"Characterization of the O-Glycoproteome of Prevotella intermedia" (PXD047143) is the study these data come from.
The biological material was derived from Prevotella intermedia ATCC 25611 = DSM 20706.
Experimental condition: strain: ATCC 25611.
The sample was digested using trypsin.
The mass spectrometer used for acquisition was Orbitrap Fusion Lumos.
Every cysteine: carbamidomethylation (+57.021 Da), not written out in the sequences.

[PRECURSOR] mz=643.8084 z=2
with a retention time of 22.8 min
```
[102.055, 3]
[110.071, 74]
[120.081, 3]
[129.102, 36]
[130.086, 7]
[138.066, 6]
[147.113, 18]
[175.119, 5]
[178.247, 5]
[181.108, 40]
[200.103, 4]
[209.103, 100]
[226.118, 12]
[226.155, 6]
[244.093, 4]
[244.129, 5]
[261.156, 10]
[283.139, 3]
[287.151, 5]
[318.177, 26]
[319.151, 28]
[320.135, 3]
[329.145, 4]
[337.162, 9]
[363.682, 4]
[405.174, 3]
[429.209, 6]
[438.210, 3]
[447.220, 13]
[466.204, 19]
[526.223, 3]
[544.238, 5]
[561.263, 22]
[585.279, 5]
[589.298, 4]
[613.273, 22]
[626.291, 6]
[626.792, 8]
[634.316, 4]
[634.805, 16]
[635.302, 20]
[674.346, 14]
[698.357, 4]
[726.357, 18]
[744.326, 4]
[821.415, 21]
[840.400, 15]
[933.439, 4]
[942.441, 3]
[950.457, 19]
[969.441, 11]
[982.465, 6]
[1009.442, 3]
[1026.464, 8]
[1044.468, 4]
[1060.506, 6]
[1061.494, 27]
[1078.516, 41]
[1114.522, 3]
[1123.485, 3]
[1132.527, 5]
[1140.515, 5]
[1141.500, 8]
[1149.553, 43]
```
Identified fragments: 147.113 = y1 +K | 261.156 = y2 +N | 318.177 = y3 +G | 447.220 = y4 +E | 561.263 = y5 +N | 674.346 = y6 +L | 821.415 = y7 +F | 950.457 = y8 +E | 1078.516 = y9 +Q | 1149.553 = y10 +A | 209.103 = b2 +HA | 337.162 = b3 +Q | 466.204 = b4 +E | 613.273 = b5 +F | 726.357 = b6 +L | 363.682 = b6 2+ | 840.400 = b7 +N | 969.441 = b8 +E | 1026.464 = b9 +G | 1140.515 = b10 +N | 129.102 = y1-H2O | 130.086 = y1-NH3 | 244.129 = y2-NH3 | 429.209 = y4-H2O | 544.238 = y5-NH3 | 933.439 = y8-NH3 | 1060.506 = y9-H2O | 1061.494 = y9-NH3 | 1132.527 = y10-NH3 | 319.151 = b3-H2O | 320.135 = b3-NH3 | 1009.442 = b9-NH3 | 1123.485 = b10-NH3 | 181.108 = a2 | 438.210 = a4 | 585.279 = a5 | 698.357 = a6 | 634.805 = parent-H2O 2+ | 635.302 = parent-NH3 2+ | 200.103 = int(AQ) | 244.093 = int(NE) | 329.145 = int(AQE) | 405.174 = int(QEF) | 102.055 = Imm-E | 110.071 = Imm-H | 120.081 = Imm-F
Candidates, best first: {"HAQEFLNEGNK": 0.99}
Modifications: none; Molecular formula: C55H83N17O19; Error: -2.2 ppm; Explained intensity: 89%; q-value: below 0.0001; Protein: Translation initiation factor IF-3 (infC, A0A0H5B156); Protein positions: 108-118; Protein's organism: Prevotella intermedia; Precursor neutral mass: 1285.602 Da; Residues the ladder does not order: none